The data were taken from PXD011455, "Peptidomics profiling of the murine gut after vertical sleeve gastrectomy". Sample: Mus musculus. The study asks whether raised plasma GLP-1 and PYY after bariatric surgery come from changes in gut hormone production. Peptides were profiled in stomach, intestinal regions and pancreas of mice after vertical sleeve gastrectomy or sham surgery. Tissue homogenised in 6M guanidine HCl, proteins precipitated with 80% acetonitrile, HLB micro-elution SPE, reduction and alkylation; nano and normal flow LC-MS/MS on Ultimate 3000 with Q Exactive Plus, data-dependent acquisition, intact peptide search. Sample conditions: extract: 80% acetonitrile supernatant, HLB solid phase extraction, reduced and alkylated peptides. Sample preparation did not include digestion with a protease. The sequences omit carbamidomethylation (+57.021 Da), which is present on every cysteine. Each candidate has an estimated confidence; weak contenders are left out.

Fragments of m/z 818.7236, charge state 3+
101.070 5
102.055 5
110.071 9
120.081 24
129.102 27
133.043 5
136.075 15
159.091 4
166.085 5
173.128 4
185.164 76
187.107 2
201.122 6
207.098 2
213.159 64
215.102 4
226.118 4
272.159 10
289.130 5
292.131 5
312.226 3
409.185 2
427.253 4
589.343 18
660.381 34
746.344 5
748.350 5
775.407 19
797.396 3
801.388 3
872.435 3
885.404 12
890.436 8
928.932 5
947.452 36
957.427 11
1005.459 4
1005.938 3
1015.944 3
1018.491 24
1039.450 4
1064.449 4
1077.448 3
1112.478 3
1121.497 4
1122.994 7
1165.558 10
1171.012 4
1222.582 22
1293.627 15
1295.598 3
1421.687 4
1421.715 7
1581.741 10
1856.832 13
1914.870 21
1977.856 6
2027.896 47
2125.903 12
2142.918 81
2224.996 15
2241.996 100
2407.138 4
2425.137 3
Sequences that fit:
1. LVVDNGSGMCKAGFAGDDAPRAVF | firm
Molecular formula: C105H164N30O34S2
Calculated mass: 2453.1468 Da
Precursor error: +0.9 ppm
Explained intensity: 77%
Protein's organism: Mus musculus
Measured neutral mass: 2453.149 Da
Stretches of unproven order: L1-V2, G8-M9, P20-V23
Fragment ions: immonium F at 120.081; immonium C(cam) at 133.043; y1 at 166.085; a2 at 185.164; internal VD-CO at 187.107; b2 at 213.159; internal VD at 215.102; internal CK at 289.130; b3 at 312.226; b4 at 427.253; y5 at 589.343; y6 at 660.381; y7 at 775.407; y17^2 at 885.404; y8 at 890.436; y9 at 947.452; y19^2 at 957.427; y20-NH3^2 at 1005.938; y10 at 1018.491; y22^2 at 1121.497; y11 at 1165.558; y12 at 1222.582; y13 at 1293.627; y14 at 1421.715; y15 at 1581.741; y18 at 1856.832; y20 at 2027.896; y21-NH3 at 2125.903; y21 at 2142.918; y22 at 2241.996